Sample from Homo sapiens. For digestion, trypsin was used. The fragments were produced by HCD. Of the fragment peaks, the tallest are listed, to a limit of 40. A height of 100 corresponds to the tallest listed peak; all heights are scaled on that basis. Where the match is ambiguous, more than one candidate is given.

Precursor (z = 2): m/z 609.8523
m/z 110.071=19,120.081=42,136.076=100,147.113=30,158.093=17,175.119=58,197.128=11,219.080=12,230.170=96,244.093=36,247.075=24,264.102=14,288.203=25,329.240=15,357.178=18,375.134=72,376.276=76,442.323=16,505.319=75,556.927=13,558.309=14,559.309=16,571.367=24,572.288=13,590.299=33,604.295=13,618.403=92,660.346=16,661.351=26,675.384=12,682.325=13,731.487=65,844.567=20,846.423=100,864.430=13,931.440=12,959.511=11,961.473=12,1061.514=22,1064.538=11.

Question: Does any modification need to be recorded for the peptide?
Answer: Yes. Present: a TMT 6/10/11-plex tag on K8.

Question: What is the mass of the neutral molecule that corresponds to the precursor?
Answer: 1217.690 Da, i.e. (m/z − 1.00728) × 2.

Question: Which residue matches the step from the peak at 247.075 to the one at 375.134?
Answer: The match is glutamine (Q): gap 128.059, residue mass 128.059.

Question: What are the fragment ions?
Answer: y1 (376.276), y2 (505.319), y3 (618.403), y4 (731.487), y5 (844.567), b2 (247.075), b3 (375.134), a2 (219.080), int(DQL) (357.178), tag ion (230.170)

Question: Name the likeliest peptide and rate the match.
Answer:
  MDQLLLEK(tmt) | very high, 99%

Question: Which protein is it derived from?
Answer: Golgin subfamily B member 1 (GOLGB1, Q14789), residues 878 to 885.